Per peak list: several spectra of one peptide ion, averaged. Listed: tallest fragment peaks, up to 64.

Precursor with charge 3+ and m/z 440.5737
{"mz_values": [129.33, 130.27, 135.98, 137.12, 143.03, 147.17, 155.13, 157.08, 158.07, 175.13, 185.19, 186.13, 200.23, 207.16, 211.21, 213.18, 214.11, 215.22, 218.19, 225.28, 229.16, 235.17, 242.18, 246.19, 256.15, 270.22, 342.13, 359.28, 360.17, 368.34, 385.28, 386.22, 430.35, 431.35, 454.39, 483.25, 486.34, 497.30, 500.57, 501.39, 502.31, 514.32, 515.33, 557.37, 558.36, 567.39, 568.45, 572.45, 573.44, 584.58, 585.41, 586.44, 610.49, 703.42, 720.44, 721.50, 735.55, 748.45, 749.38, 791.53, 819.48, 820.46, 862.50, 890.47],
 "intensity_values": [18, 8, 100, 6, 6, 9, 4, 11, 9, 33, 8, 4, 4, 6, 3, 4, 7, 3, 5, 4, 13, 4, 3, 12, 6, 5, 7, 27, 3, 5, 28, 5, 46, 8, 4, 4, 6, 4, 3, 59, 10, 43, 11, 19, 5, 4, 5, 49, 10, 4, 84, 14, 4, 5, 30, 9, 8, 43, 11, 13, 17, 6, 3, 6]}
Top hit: RLDEAYAAALAR (0.99)
PTMs: none; Intensity explained: 64%; Bond coverage: 10 of 11; Residues whose order the peaks leave open: R1-L2
Interpreted peaks: b5 = 585.41, y5 = 501.39, y6 = 572.45, y4 = 430.35, b6 = 748.45, b4 = 514.32, y1 = 175.13, b3 = 385.28, y3 = 359.28, a5 = 557.37, b7 = 819.48, b5 isotope = 586.44, y2-NH3 = 229.16, y2 = 246.19, y1-H2O = 157.08, b4 isotope = 515.33, b6 isotope = 749.38, y5 isotope = 502.31, y7 = 735.55, y4 isotope = 431.35, b8 = 890.47, a4 = 486.34, b7 isotope = 820.46, b2 = 270.22, b3 isotope = 386.22, b5-H2O = 567.39, b4-NH3 = 497.30, y3 isotope = 360.17

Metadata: The biological source of the sample is Zea mays. The peptide ions were fragmented by HCD. Fragments were measured at unit resolution, so match them within 0.5 m/z.